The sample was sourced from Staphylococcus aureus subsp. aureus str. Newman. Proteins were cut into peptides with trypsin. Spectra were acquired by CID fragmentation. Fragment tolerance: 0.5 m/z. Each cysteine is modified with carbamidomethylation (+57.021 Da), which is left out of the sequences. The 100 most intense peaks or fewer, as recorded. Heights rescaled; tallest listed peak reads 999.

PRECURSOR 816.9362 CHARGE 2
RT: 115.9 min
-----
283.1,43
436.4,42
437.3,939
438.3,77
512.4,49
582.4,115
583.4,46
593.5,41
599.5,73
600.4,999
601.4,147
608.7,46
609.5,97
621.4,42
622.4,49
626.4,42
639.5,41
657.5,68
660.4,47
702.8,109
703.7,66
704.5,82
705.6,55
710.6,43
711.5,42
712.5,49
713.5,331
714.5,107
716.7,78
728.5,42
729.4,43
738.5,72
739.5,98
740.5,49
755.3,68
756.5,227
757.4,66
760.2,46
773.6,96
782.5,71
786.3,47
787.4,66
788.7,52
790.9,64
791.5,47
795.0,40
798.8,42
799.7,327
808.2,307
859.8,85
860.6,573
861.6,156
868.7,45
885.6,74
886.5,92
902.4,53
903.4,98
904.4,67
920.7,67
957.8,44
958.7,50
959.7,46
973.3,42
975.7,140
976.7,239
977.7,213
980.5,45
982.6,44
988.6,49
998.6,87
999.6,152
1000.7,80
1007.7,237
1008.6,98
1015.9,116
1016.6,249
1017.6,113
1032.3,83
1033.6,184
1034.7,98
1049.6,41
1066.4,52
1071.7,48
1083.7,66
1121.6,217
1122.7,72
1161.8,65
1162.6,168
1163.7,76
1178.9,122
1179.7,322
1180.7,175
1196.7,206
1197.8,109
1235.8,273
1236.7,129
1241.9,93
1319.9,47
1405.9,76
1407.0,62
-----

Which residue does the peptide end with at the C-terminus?
K, lysine.

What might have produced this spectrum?
- LNGLNNFFIYPGQK(+8) (confidence 0.99)

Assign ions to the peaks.
600.4 = y(5)+; 437.3 = y(4)+; 860.6 = y(7)+; 713.5 = y(6)+; 1179.7 = b(10)-NH3+; 808.2 = prec-H2O++; 1235.8 = y(10)+; 1016.6 = b(9)-NH3+; 1007.7 = y(8)+; 756.5 = b(7)-NH3+; 1121.6 = y(9)+; 1196.7 = b(10)+; 1033.6 = b(9)+; 1180.7 = b(10)-NH3+ isotope; 861.6 = y(7)+ isotope; 601.4 = y(5)+ isotope; 1236.7 = y(10)+ isotope; 582.4 = y(5)-H2O+; 1017.6 = b(9)-NH3+ isotope; 1197.8 = b(10)+ isotope; 714.5 = y(6)+ isotope; 1034.7 = b(9)+ isotope; 903.4 = b(8)-NH3+; 1008.6 = y(8)+ isotope; 773.6 = b(7)+; 438.3 = y(4)+ isotope; 1405.9 = y(12)+; 1122.7 = y(9)+ isotope; 904.4 = b(8)-NH3+ isotope; 757.4 = b(7)-NH3+ isotope; 1407.0 = y(12)+ isotope; 512.4 = b(5)+; 283.1 = y(2)+; 626.4 = b(6)+

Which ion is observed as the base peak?
Assignment for m/z 600.4: y(5)+, i.e. the last 5 residues (YPGQK), charge 1+.

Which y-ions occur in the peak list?
y2, y4, y5, y6, y7, y8, y9, y10 and y12.

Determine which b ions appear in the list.
b5, b6, b7, b9 and b10.